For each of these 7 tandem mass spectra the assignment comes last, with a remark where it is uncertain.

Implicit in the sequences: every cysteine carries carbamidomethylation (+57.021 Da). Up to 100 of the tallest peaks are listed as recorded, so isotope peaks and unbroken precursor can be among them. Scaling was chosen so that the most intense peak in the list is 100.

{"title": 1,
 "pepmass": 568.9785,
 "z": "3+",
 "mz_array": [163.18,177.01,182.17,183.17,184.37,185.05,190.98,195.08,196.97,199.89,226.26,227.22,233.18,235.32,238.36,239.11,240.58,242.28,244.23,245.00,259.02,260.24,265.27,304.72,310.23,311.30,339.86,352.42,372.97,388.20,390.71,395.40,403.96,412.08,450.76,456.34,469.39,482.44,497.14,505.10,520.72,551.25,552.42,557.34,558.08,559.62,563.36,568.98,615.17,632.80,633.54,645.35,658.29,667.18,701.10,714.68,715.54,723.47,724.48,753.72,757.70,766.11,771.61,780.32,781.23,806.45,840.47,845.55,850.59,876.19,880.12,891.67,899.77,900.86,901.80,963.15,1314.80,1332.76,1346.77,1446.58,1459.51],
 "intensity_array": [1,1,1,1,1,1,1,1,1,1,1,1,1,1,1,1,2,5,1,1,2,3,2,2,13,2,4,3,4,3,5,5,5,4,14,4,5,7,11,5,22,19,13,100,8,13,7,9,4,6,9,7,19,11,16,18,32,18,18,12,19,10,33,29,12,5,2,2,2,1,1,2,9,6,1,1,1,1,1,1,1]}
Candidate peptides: {"YTSQLPPLTAFILPSG": "more likely than not, 75%"}
Ions assigned:
m/z 260.24: y(3)
m/z 450.76: b(8)++
m/z 633.54: y(6)
m/z 658.29: b(12)-H2O++ or b(12)-NH3++
m/z 667.18: b(12)++
m/z 714.68: b(13)-H2O++
m/z 723.47: b(13)++
m/z 771.61: b(14)++ or y(15)++
m/z 806.45: b(15)-H2O++
m/z 1332.76: b(12)

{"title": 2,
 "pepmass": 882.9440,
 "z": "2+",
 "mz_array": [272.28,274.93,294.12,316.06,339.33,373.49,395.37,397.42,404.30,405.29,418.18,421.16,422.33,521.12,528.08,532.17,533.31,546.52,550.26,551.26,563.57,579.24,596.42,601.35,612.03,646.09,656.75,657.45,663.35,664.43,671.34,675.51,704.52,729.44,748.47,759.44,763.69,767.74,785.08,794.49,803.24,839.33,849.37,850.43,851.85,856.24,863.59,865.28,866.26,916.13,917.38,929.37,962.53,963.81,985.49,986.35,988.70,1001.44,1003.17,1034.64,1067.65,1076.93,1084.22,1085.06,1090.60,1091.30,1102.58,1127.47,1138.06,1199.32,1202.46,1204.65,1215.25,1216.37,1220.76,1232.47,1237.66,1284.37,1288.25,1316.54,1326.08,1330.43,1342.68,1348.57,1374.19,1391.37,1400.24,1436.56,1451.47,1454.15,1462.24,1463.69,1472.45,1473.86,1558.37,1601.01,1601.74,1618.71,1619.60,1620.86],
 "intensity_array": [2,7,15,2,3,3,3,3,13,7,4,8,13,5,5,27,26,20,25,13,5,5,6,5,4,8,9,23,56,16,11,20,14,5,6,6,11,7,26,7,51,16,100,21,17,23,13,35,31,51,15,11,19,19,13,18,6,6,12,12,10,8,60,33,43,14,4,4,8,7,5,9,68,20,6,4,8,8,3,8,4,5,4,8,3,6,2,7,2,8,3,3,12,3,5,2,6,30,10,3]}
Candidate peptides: {"[+26.0157]-EFNEEGALSVLQQFK": "highly likely, 90%"}
Modifications: an acetaldehyde adduct on the N-terminus | Precursor error: +0.2 ppm | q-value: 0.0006
Ions assigned:
m/z 294.12: y(2)
m/z 422.33: y(3)
m/z 528.08: b(4)-H2O
m/z 532.17: y(4)-H2O
m/z 550.26: y(4)
m/z 663.35: y(5)
m/z 664.43: y(5) 13C
m/z 803.24: b(7)
m/z 849.37: y(7)
m/z 850.43: y(7) 13C
m/z 962.53: y(8)
m/z 986.35: b(9)-NH3
m/z 1090.60: y(10)
m/z 1102.58: b(10)
m/z 1348.57: y(12)
m/z 1601.74: b(14)-NH3
m/z 1618.71: b(14)
m/z 1619.60: b(14) 13C

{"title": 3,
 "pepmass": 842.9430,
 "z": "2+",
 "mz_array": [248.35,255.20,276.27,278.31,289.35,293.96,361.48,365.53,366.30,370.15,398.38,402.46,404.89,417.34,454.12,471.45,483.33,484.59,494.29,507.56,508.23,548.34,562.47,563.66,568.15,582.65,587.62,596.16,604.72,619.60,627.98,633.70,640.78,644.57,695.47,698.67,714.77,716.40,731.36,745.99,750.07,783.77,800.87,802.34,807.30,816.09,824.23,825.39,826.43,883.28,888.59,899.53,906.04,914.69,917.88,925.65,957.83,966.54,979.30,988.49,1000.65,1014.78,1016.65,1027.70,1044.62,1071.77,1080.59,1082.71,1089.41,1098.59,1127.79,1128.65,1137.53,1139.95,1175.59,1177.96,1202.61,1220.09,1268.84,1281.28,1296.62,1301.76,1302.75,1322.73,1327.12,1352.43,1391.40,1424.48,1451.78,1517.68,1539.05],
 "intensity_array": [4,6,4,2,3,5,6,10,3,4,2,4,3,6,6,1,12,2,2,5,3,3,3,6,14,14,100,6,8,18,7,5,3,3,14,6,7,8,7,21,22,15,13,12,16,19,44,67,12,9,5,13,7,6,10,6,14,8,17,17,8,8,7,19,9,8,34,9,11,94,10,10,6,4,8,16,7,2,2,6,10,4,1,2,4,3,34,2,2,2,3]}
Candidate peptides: {"[+26.0157]-LDLDLTADSQPPVFK": "highly likely, 90%"}
Modifications: an acetaldehyde adduct on the N-terminus | Precursor error: -0.3 ppm | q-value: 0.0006
Ions assigned:
m/z 255.20: b(2)
m/z 276.27: y(2)-H2O
m/z 483.33: b(4)
m/z 568.15: a(5)
m/z 587.62: y(5)
m/z 596.16: b(5)
m/z 802.34: y(7)
m/z 883.28: b(8)
m/z 899.53: y(8)-H2O
m/z 988.49: y(9)
m/z 1080.59: b(10)-H2O
m/z 1089.41: y(10)
m/z 1098.59: b(10)
m/z 1202.61: y(11)

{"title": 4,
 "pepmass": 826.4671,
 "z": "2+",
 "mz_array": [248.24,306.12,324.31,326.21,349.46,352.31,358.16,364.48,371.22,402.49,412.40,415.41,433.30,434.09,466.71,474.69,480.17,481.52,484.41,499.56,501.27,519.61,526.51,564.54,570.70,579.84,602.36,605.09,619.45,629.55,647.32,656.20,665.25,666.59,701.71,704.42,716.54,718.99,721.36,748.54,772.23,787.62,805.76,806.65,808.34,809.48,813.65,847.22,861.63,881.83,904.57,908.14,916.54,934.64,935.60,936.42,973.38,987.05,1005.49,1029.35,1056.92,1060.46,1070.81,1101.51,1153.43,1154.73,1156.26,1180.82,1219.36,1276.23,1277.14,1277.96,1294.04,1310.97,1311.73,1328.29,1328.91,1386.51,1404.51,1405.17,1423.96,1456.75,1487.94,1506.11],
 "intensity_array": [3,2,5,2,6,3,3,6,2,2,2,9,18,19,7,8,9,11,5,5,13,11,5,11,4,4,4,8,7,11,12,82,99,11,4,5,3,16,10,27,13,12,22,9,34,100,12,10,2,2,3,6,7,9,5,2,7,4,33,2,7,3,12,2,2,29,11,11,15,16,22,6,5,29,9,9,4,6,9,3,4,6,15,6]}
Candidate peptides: {"[+26.0157]-ALIPLALEGTDVGQTK": "highly likely, 90%"}
Modifications: an acetaldehyde adduct on the N-terminus | Precursor error: +0.2 ppm | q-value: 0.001
Ions assigned:
m/z 248.24: y(2)
m/z 306.12: b(3)-H2O
m/z 324.31: b(3)
m/z 358.16: y(3)-H2O
m/z 433.30: y(4)
m/z 647.32: y(6)
m/z 656.20: y(13)-H2O++
m/z 665.25: y(13)++
m/z 721.36: y(14)++
m/z 748.54: y(7)
m/z 904.57: b(9)
m/z 916.54: y(9)-H2O
m/z 934.64: y(9)
m/z 935.60: y(9) 13C
m/z 1005.49: b(10)
m/z 1101.51: y(11)-NH3
m/z 1328.91: y(13)
m/z 1487.94: b(15)-H2O

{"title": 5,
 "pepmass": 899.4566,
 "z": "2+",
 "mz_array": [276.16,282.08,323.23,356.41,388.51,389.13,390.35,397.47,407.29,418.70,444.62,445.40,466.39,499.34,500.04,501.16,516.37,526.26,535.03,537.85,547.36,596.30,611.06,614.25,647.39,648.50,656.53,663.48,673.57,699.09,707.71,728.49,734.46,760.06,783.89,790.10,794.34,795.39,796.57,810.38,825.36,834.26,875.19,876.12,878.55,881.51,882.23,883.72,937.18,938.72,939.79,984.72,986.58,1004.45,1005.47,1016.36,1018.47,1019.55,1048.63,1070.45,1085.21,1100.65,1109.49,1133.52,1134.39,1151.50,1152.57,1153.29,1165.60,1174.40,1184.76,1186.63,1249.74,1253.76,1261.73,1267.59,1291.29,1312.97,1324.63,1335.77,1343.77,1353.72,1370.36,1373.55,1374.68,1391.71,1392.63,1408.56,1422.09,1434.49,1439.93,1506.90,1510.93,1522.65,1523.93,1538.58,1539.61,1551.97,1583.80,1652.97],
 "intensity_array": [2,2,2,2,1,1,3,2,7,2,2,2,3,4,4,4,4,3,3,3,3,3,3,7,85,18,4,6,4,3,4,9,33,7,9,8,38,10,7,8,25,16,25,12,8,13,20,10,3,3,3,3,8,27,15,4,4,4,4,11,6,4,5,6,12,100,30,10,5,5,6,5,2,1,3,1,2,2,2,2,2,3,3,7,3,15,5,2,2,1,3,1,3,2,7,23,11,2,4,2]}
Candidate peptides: {"LTGKDVNFEFPE[+14.0157]FQL": "highly likely, 90%"}
Modifications: methylation on E12 | Precursor error: +0.1 ppm | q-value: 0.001
Ions assigned:
m/z 407.29: y(3)
m/z 596.30: b(6)-H2O
m/z 614.25: b(6)
m/z 647.39: y(5)
m/z 648.50: y(5) 13C
m/z 728.49: b(7)
m/z 794.34: y(6)
m/z 795.39: y(6) 13C
m/z 875.19: b(8)
m/z 876.12: b(8) 13C
m/z 1004.45: b(9)
m/z 1005.47: b(9) 13C
m/z 1070.45: y(8)
m/z 1133.52: b(10)-H2O
m/z 1134.39: b(10)-NH3
m/z 1151.50: b(10)
m/z 1152.57: b(10) 13C
m/z 1373.55: b(12)-H2O
m/z 1391.71: b(12)
m/z 1392.63: b(12) 13C
m/z 1538.58: b(13)
m/z 1539.61: b(13) 13C
m/z 1583.80: y(13)

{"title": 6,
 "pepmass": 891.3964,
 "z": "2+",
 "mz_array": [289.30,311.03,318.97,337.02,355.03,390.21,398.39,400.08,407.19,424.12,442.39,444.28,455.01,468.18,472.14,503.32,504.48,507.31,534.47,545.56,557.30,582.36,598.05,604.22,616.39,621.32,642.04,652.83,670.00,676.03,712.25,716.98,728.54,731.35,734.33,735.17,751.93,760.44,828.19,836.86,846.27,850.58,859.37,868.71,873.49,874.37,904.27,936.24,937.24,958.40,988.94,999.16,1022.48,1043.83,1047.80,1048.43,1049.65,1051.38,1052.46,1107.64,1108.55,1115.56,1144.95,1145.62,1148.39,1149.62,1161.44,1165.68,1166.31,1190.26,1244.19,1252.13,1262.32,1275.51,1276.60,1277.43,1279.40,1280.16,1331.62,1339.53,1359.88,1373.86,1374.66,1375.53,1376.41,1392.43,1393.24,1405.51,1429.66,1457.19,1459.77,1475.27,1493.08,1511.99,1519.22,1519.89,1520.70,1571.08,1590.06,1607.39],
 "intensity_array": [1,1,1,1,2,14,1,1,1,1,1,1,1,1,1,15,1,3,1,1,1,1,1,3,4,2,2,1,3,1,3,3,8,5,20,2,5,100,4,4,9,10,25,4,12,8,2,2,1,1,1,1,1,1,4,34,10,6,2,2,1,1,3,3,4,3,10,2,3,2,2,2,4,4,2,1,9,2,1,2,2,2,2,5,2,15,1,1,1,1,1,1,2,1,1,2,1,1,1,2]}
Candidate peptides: {"MDPM[+31.9898]NIW[+15.9949]DDIITNR": "highly likely, 90%"}
Modifications: dioxidation on M4 and oxidation on W7 | Precursor error: +1.2 ppm
Ions assigned:
m/z 390.21: y(3)
m/z 503.32: y(4)
m/z 504.48: y(4) 13C
m/z 507.31: b(4)
m/z 604.22: b(5)-NH3
m/z 616.39: y(5)
m/z 731.35: y(6)
m/z 734.33: b(6)
m/z 735.17: b(6) 13C
m/z 846.27: y(7)
m/z 936.24: b(7)
m/z 937.24: b(7) 13C
m/z 1048.43: y(8)
m/z 1051.38: b(8)
m/z 1052.46: b(8) 13C
m/z 1148.39: b(9)-H2O
m/z 1161.44: y(9)
m/z 1166.31: b(9)
m/z 1262.32: b(10)-NH3
m/z 1275.51: y(10)
m/z 1276.60: y(10) 13C
m/z 1279.40: b(10)
m/z 1375.53: b(11)-NH3
m/z 1376.41: b(11)-NH3 13C
m/z 1392.43: b(11)
m/z 1393.24: b(11) 13C

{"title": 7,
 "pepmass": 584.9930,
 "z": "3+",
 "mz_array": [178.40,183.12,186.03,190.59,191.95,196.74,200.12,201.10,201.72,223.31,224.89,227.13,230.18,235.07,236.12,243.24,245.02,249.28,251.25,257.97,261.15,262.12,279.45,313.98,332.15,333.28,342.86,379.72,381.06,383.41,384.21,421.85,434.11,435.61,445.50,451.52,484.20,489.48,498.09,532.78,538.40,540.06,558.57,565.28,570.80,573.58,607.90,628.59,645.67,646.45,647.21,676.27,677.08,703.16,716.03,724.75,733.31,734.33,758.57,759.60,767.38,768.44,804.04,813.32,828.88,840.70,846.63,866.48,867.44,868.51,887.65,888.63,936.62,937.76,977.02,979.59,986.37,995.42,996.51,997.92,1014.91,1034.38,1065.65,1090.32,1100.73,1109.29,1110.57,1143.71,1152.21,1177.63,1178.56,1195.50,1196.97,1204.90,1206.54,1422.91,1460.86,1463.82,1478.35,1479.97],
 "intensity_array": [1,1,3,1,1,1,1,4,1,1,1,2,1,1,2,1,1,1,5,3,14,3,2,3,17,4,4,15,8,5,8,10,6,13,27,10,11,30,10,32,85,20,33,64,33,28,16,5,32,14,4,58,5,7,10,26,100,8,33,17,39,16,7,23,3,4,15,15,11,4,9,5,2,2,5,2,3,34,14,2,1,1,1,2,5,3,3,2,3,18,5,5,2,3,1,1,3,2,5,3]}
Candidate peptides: {"[+26.0157]-DFNHINVELSLLGKK": "highly likely, 85%"}
Modifications: an acetaldehyde adduct on the N-terminus | Precursor error: +0.1 ppm | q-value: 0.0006
Ions assigned:
m/z 261.15: a(2)
m/z 332.15: y(3)
m/z 379.72: y(7)++
m/z 384.21: b(6)++
m/z 435.61: y(8)-H2O++
m/z 445.50: y(4)
m/z 498.09: b(8)++
m/z 538.40: y(14)+++
m/z 540.06: b(4)
m/z 558.57: y(5)
m/z 645.67: y(6)
m/z 676.27: y(12)++
m/z 733.31: y(13)++
m/z 758.57: y(7)
m/z 759.60: y(7) 13C
m/z 767.38: b(6)
m/z 768.44: b(6) 13C
m/z 804.04: b(14)++
m/z 866.48: b(7)
m/z 887.65: y(8)
m/z 888.63: y(8) 13C
m/z 995.42: b(8)
m/z 996.51: b(8) 13C
m/z 1100.73: y(10)
m/z 1177.63: b(10)-H2O
m/z 1195.50: b(10)
m/z 1460.86: b(13)-H2O

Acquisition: The origin of the sample is Homo sapiens. Protease: trypsin. The fragment scans are low resolution (about ±0.5 m/z).